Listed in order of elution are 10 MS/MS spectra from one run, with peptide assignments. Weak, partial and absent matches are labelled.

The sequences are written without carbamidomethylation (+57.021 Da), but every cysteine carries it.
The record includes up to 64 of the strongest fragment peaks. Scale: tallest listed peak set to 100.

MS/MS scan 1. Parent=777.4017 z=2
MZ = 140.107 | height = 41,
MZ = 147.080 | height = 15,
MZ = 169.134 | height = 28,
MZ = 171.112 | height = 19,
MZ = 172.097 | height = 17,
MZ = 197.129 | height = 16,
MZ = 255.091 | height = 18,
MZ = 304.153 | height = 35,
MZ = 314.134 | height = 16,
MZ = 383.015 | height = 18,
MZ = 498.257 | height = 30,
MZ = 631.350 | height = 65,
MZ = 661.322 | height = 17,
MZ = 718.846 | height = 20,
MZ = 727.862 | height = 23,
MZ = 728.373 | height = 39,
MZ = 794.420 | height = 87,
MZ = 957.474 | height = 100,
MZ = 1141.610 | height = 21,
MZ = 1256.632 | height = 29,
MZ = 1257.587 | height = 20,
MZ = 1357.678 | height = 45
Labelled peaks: 169.134 a2, 197.129 b2, 314.134 int(PTD), 498.257 int(PTDK(prop)), 631.350 y6, 661.322 int(PTDK(prop)Y), 727.862 y12^2+, 794.420 y7, 957.474 y8, 1141.610 y9, 1256.632 y10, 1357.678 y11
Proposed peptides:
* VPTDK(prop)YYGAQTVR, probable, 90%
PTMs: propionylation on K5
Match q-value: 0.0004
Protein match: Fumarate hydratase, mitochondrial (Fh, P97807)
Stretches of unproven order: G8-R13

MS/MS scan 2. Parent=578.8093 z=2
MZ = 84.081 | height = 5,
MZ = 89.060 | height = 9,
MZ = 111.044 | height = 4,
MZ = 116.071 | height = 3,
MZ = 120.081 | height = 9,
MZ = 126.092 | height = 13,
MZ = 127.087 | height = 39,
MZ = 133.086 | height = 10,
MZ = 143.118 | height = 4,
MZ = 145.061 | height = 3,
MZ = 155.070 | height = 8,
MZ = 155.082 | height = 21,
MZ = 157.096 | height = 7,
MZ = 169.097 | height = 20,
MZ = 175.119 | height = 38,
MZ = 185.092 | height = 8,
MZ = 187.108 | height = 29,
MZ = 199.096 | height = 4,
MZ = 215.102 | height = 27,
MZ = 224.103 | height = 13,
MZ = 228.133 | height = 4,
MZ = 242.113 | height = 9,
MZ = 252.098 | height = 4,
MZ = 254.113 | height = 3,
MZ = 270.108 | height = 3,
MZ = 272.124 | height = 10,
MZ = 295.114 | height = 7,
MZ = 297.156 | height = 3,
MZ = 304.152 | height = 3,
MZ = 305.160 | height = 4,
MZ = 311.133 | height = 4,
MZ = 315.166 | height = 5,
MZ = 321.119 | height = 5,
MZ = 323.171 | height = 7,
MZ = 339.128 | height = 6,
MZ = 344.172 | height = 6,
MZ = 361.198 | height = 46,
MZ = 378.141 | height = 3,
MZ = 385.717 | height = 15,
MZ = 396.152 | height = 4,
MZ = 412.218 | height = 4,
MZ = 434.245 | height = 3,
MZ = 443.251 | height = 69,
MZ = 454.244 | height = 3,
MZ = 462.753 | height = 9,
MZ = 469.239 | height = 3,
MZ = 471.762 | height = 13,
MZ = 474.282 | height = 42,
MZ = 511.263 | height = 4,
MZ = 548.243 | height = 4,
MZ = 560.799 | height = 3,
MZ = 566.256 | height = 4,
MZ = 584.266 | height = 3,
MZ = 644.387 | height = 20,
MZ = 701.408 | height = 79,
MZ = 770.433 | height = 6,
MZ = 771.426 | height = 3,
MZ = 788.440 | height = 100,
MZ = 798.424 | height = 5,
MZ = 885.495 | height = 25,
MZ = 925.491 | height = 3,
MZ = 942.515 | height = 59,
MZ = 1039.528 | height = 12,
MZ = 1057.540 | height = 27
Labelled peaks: 126.092 K(ac)-NH3 immonium, 127.087 int(GP-CO), 143.118 K(ac) immonium, 145.061 int(SG), 155.082 int(GP), 157.096 int(PS-CO), 175.119 y1, 185.092 int(PS), 187.108 a2, 215.102 b2, 224.103 int(GPS-H2O), 228.133 int(GK(ac)), 242.113 int(GPS), 254.113 b3-H2O, 270.108 int(DGP), 272.124 b3, 297.156 int(SGK(ac)-H2O), 315.166 int(SGK(ac)), 344.172 y2-NH3, 361.198 y2, 385.717 y6-H2O^2+, 412.218 int(PSGK(ac)), 434.245 y7-H2O^2+, 443.251 y7^2+, 462.753 y8-H2O^2+, 471.762 y8^2+, 474.282 y3, 644.387 y4, 701.408 y5, 770.433 y6-H2O, 788.440 y6, 885.495 y7, 925.491 y8-NH3, 942.515 y8, 1039.528 y9-H2O, 1057.540 y9
Proposed peptides:
* VDGPSGK(ac)LWR, secure, 99%
PTMs: acetylation on K7
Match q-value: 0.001
Stretches of unproven order: none

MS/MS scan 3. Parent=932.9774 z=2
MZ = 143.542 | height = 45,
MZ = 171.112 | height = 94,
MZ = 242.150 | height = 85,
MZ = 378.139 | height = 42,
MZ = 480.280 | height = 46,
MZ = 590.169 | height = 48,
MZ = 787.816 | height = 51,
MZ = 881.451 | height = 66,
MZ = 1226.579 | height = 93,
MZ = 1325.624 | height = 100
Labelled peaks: 171.112 b2, 242.150 int(LQ), 480.280 y4, 881.451 y7, 1226.579 y10, 1325.624 y11
Proposed peptides:
* AVLQQVTEDGCK(prop)YGLK, uncertain, 40%
* something else, uncertain, 60%

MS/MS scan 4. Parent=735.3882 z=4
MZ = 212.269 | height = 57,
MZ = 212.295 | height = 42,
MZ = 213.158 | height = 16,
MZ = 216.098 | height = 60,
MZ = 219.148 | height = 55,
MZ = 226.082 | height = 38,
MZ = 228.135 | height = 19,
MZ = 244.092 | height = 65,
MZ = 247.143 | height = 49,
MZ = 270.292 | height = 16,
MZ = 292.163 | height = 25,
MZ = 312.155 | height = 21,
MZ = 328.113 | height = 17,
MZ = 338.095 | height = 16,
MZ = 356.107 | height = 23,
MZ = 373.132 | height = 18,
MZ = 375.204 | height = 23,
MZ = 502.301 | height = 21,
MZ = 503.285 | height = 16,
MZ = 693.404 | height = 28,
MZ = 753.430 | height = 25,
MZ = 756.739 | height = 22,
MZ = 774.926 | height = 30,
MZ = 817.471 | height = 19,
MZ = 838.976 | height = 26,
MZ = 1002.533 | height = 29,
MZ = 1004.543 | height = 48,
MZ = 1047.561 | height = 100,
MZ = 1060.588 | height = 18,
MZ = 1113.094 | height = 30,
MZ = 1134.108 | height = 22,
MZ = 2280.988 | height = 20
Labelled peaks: 213.158 int(LV), 216.098 a2, 226.082 b2-H2O, 228.135 int(VQ), 244.092 b2, 247.143 y3^2+, 292.163 int(YK), 356.107 b3-NH3, 373.132 b3, 375.204 int(FVQ), 502.301 int(KPIY), 693.404 y5, 774.926 y12^2+, 838.976 y13^2+, 1002.533 y16-NH3^2+, 1047.561 y8, 1060.588 y17^2+, 1134.108 y18^2+
Proposed peptides:
* NEESLVFVQTDKPIYKPEQTVK(carb)FR, outside chance, 25%
* something else, favoured, 75%

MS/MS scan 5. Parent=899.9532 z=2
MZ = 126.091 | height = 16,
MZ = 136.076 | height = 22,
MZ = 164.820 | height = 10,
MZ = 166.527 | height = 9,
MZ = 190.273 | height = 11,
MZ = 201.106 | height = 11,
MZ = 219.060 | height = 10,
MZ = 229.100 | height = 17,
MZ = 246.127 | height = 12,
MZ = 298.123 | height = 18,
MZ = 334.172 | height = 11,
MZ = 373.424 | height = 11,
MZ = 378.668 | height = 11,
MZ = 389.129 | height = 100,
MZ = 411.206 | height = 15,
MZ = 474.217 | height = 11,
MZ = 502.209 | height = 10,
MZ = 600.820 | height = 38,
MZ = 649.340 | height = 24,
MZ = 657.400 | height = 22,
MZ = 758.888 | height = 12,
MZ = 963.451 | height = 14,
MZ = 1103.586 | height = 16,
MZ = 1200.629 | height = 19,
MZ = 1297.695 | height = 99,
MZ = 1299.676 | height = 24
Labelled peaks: 126.091 K(ac)-NH3 immonium, 136.076 Y immonium, 201.106 a2, 229.100 b2, 389.129 b3, 474.217 a4, 502.209 b4, 600.820 y11^2+, 649.340 y12^2+, 657.400 y6, 1103.586 y10, 1200.629 y11, 1297.695 y12
Proposed peptides:
* PMCIPPPYADLGK(ac)AAR, probable, 90%
PTMs: acetylation on K13
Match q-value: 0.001
Protein match: Non-selective voltage-gated ion channel VDAC2 (Vdac2, Q60930)
Stretches of unproven order: P1-M2, P7-D10, L11-R16

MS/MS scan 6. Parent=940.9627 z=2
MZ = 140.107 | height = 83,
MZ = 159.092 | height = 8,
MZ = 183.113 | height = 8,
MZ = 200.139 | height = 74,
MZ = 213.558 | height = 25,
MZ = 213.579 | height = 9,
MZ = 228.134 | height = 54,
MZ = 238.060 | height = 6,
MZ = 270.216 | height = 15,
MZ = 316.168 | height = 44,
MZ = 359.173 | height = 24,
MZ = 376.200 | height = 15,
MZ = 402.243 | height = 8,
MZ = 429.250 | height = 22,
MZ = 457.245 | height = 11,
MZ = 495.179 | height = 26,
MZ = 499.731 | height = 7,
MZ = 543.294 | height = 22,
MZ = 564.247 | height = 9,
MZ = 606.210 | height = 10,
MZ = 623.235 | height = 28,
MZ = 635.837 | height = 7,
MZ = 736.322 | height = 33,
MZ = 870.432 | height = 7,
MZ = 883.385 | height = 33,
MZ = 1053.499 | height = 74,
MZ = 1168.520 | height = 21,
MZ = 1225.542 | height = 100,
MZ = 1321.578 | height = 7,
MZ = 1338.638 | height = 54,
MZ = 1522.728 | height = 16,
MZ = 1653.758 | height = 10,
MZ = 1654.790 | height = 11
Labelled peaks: 200.139 a2, 228.134 b2, 316.168 int(MK(prop)), 359.173 b3, 429.250 int(IMK(prop)), 495.179 y3, 543.294 b4, 606.210 y4-NH3, 623.235 y4, 736.322 y5, 883.385 y6, 1053.499 y8, 1168.520 y9, 1225.542 y10, 1338.638 y11, 1522.728 y12
Proposed peptides:
* NIMK(prop)LGDGLFLQCCR, probable, 90%
PTMs: propionylation on K4
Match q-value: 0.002
Protein match: Isocitrate dehydrogenase [NAD] subunit gamma 1, mitochondrial (Idh3g, P70404)
Stretches of unproven order: N1-I2, G8-L9, C13-R15

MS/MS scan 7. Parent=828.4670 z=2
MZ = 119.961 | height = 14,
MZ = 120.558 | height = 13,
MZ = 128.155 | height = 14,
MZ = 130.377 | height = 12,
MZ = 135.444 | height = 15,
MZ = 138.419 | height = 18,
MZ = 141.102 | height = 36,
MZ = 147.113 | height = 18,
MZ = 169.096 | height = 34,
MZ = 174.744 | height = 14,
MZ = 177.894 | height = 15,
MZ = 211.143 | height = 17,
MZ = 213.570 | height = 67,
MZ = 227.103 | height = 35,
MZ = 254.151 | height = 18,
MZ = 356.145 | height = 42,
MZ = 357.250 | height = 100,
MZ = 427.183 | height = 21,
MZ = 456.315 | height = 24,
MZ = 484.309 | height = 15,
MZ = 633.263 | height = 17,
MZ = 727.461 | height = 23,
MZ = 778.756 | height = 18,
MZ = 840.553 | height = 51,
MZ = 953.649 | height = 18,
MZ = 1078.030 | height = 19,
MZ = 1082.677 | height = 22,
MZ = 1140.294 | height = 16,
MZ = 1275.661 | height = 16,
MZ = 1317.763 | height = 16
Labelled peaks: 141.102 a2, 147.113 y1, 169.096 b2, 211.143 int(PL), 227.103 int(PE), 356.145 int(PEE), 357.250 y3, 427.183 b4, 456.315 y4, 484.309 int(LSK(prop)V), 727.461 y6, 840.553 y7, 953.649 y8, 1082.677 y9
Proposed peptides:
* APEEFELLSK(prop)VPLK, probable, 90%
PTMs: propionylation on K10
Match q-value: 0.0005
Protein match: Trimethyllysine dioxygenase, mitochondrial (Tmlhe, Q91ZE0)
Stretches of unproven order: A1-P2, S9-K10, P12-L13

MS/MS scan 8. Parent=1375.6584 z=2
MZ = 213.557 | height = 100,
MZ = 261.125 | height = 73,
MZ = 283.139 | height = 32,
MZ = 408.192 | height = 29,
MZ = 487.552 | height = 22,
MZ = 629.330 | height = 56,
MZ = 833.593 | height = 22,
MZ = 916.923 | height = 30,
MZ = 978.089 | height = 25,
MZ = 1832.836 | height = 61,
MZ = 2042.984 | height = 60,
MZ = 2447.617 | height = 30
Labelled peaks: 408.192 int(PYF), 629.330 y5, 916.923 y15^2+, 1832.836 y15, 2042.984 y17
Proposed peptides:
* EK(ac)PYFPIPEDCTFIQNVPLEDR isolated at M+1, uncertain, 60%
* something else, uncertain, 40%

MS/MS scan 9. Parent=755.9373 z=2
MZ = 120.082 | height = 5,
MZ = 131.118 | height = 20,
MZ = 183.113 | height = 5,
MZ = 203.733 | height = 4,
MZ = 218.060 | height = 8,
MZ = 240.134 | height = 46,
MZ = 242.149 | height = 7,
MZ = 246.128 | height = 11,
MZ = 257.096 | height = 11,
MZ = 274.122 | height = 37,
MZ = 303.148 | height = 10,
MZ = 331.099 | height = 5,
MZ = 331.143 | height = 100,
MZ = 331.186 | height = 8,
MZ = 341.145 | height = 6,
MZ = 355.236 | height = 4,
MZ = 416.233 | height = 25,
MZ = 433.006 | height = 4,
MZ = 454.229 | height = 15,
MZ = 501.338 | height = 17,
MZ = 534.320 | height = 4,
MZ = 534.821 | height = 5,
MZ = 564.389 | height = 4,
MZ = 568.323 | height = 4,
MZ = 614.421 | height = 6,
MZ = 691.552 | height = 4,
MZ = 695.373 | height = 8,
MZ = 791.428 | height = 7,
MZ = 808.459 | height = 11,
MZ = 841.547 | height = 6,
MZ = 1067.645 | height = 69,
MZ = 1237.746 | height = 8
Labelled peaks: 218.060 int(CG), 242.149 int(IGA), 246.128 a2, 274.122 b2, 303.148 a3, 331.143 b3, 341.145 int(PEN), 454.229 int(IPEN), 501.338 y5, 534.320 y10^2+, 534.821 y10^2+ M+1, 614.421 y6, 841.547 y8, 1067.645 y10, 1237.746 y12
Proposed peptides:
* LCGIPENLIGALLK, probable, 90%
PTMs: only the fixed ones
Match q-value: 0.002
Protein match: Succinyl-CoA:3-ketoacid coenzyme A transferase 1, mitochondrial (Oxct1, Q9D0K2)
Stretches of unproven order: L1-C2, P5-E6, N7-L8, G10-K14

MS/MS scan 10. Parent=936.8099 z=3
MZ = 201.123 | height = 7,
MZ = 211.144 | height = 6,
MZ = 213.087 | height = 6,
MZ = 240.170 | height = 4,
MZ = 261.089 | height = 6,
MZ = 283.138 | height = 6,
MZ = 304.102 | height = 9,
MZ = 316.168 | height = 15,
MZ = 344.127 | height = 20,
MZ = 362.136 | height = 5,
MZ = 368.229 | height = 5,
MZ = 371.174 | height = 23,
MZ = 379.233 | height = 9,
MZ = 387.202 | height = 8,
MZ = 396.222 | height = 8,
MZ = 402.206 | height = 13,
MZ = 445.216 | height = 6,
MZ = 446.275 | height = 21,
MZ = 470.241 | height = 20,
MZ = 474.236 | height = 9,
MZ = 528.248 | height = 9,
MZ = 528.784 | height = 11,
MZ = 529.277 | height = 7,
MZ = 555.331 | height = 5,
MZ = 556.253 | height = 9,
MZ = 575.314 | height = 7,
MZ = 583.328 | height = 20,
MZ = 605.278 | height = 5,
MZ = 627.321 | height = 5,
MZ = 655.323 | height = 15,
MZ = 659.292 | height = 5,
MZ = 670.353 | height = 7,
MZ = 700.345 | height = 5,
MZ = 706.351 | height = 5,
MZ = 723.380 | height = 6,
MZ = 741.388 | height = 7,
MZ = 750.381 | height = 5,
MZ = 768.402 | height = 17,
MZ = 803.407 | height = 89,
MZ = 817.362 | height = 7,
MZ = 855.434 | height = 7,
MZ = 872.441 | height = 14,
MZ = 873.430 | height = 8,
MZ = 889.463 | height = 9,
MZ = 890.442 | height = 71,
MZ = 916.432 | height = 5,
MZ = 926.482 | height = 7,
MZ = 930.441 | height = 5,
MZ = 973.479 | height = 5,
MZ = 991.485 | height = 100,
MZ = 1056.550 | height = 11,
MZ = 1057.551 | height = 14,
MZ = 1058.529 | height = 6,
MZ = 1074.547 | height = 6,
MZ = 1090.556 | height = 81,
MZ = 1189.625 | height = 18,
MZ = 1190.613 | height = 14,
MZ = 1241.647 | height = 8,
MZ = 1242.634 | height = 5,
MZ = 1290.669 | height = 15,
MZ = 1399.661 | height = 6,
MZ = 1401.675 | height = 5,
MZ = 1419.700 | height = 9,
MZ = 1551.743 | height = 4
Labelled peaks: 201.123 int(LS), 211.144 int(PL), 261.089 int(ME), 283.138 b3, 316.168 int(MK(prop)), 368.229 a4, 371.174 int(PLC), 387.202 int(AMK(prop)), 396.222 b4, 402.206 y7^2+, 446.275 y4, 470.241 int(PLCV), 474.236 int(SAMK(prop)), 556.253 b5, 575.314 y5, 583.328 int(PLCVL), 655.323 b6, 670.353 int(PLCVLS), 706.351 y6, 768.402 b7, 803.407 y7, 855.434 b8, 872.441 y8-H2O, 873.430 y8-NH3, 890.442 y8, 926.482 b9, 973.479 y9-H2O, 991.485 y9, 1090.556 y10, 1189.625 y11, 1241.647 b11, 1290.669 y12, 1419.700 y13
Proposed peptides:
* GQPLCVLSAMK(prop)M(ox)ETVVTSPMEGTIR isolated at M+1, uncertain, 60%
* GQPLCVLSAM(ox)K(prop)METVVTSPMEGTIR isolated at M+1, outside chance, 30%

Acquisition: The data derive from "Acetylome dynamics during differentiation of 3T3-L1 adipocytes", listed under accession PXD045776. The material is from Mus musculus. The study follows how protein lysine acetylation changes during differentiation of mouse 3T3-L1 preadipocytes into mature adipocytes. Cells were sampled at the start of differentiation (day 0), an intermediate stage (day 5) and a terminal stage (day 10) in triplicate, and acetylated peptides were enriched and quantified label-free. The sample: strain: 3T3-L1; material: differentiating adipocyte cells; extract: acetyl-lysine peptide immunoaffinity enrichment. Protein cleavage by trypsin. The peptides were measured on Q Exactive HF.